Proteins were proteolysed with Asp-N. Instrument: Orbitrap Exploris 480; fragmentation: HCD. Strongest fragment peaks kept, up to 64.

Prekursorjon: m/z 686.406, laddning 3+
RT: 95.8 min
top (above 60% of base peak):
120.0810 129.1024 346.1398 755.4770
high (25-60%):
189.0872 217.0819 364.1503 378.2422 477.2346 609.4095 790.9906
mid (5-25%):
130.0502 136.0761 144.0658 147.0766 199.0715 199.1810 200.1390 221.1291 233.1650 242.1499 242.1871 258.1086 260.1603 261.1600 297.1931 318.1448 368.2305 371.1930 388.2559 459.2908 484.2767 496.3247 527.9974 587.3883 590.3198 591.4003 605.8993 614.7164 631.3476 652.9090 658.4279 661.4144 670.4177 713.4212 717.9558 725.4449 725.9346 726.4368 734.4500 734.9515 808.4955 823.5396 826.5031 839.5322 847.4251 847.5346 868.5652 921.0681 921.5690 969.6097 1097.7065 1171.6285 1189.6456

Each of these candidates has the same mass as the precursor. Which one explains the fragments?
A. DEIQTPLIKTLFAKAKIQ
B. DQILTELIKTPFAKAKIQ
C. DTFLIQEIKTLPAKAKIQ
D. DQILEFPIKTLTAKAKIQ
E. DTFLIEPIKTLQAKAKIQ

Answer: C, DTFLIQEIKTLPAKAKIQ. b and y ions matched to peaks: 6 for A, 6 for B, 23 for C, 6 for D and 14 for E.

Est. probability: 0.99
Matched peaks: 120.0810 immonium F | 130.0502 y1-NH3 | 147.0766 y1 | 189.0872 a2 | 199.0715 b2-H2O | 200.1390 AK internal | 217.0819 b2 | 233.1650 FL-CO internal | 242.1499 y2-H2O | 242.1871 IK internal | 258.1086 QE internal | 260.1603 y2 | 261.1600 FL internal | 297.1931 PAK internal | 346.1398 b3-H2O | 364.1503 b3 | 368.2305 PAKA internal | 371.1930 IQE internal | 378.2422 y7++ | 388.2559 y3 | 459.2908 y4 | 477.2346 b4 | 484.2767 LIQE internal | 496.3247 PAKAK internal | 587.3883 y5 | 590.3198 b5 | 605.8993 y11++ | 609.4095 PAKAKI internal | 658.4279 y6 | 661.4144 y12-H2O++ | 670.4177 y12++ | 725.4449 y13-H2O++ | 725.9346 y13-NH3++ | 726.4368 y13-NH3++ M+1 | 734.4500 y13++ | 734.9515 y13++ M+1 | 755.4770 y7 | 790.9906 y14++ | 847.4251 b7 | 847.5346 y15++ | 868.5652 y8 | 921.0681 y16++ | 921.5690 y16++ M+1 | 969.6097 y9 | 1097.7065 y10 | 1171.6285 b10-H2O | 1189.6456 b10